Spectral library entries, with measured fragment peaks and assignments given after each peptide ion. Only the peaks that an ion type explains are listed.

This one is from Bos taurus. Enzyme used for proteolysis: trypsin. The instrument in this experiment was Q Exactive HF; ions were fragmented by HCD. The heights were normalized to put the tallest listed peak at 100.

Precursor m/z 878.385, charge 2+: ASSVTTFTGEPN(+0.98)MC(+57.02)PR
175.119|18 [y1]
228.098|26 [b3-H2O]
272.174|16 [y2]
327.167|23 [b4-H2O]
775.323|100 [y6]
904.370|18 [y7]
961.385|76 [y8]
1062.433|70 [y9]
1209.515|45 [y10]
1310.572|30 [y11]
1411.610|43 [y12]
ID confidence: 90%

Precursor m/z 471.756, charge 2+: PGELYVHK
147.113|48 [y1]
155.082|39 [b2]
266.161|42 [y2-H2O]
284.123|58 [b3]
284.173|60 [y2]
300.156|10 [GEL internal]
365.232|9 [y3-H2O]
369.214|9 [a4]
383.240|22 [y3]
397.211|14 [b4]
398.696|9 [b7++]
414.709|79 [y7-NH3++]
529.279|11 [y4-NH3]
532.281|12 [a5]
546.306|28 [y4]
560.270|22 [b5]
659.377|25 [y5]
770.422|13 [y6-H2O]
788.432|24 [y6]
796.394|13 [b7]
827.437|20 [y7-H2O]
845.453|100 [y7]
ID confidence: 99%